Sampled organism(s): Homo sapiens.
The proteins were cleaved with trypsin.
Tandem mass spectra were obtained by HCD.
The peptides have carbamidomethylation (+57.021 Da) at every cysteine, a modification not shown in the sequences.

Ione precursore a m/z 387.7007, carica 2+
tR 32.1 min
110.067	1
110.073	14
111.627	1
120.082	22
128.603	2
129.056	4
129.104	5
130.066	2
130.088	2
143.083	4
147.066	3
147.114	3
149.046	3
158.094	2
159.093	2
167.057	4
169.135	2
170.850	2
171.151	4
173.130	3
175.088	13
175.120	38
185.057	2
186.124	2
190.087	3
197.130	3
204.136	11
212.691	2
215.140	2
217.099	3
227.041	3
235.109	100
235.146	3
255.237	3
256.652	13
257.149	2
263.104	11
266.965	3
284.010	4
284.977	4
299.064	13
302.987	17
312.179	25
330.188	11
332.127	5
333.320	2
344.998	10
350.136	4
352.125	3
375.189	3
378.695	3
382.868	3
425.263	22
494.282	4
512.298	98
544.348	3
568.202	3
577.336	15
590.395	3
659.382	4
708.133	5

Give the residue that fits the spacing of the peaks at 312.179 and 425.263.
Gap 113.084: leucine or isoleucine (L/I), residue mass 113.084.

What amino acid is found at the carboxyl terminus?
R, that is, arginine.

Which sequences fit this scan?
DFSIHR (0.95)

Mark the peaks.
| m/z | ion |
|---|---|
| 110.07 | immonium H |
| 120.08 | immonium F |
| 158.09 | y1-NH3 |
| 175.12 | y1 |
| 235.11 | a2 |
| 256.65 | y4^2 |
| 263.10 | b2 |
| 312.18 | y2 |
| 330.19 | y5^2 |
| 332.13 | b3-H2O |
| 350.14 | b3 |
| 378.70 | p-H2O^2 |
| 425.26 | y3 |
| 494.28 | y4-H2O |
| 512.30 | y4 |